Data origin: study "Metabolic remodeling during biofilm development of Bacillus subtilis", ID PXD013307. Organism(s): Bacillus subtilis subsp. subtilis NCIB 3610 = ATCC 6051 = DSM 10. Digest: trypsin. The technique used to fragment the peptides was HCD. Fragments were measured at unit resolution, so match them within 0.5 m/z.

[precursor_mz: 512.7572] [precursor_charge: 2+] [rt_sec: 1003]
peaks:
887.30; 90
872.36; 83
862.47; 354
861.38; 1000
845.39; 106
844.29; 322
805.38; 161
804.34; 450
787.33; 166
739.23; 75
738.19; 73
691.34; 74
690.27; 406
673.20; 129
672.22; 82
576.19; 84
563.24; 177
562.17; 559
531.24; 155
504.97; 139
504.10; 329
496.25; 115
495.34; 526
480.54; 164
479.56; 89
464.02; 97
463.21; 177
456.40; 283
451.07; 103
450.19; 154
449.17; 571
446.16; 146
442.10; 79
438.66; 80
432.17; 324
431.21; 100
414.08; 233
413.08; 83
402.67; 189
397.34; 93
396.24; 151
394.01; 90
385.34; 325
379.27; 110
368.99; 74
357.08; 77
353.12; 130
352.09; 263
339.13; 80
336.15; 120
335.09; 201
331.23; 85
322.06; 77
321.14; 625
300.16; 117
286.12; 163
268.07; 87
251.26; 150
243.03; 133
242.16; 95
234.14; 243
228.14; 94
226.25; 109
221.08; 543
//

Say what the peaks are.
{"y2": 234.14, "y3": 321.14, "y4": 449.17, "y5": 562.17, "y6": 690.27, "y7": 804.34, "y7²⁺": 402.67, "y8": 861.38, "b2": 221.08, "b3": 335.09, "b4": 463.21, "b5": 576.19, "y7-NH3": 787.33, "b4-NH3": 446.16, "y4-H2O or y8²⁺": 431.21, "y4 iso1": 450.19, "y5 iso1": 563.24, "y6 iso1": 691.34, "y7 iso1": 805.38, "y8 iso1": 862.47}

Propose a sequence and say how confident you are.
YGNQIQSSK
Reliability: high
Competing matches: n/a

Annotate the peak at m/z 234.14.
m/z 234.14, ion y2, the last 2 residues (SK), charge 1+.

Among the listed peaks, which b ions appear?
b2, b3, b4 and b5.

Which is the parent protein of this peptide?
tRNA nuclease WapA (wapA, Q07833), residues 1275 to 1283.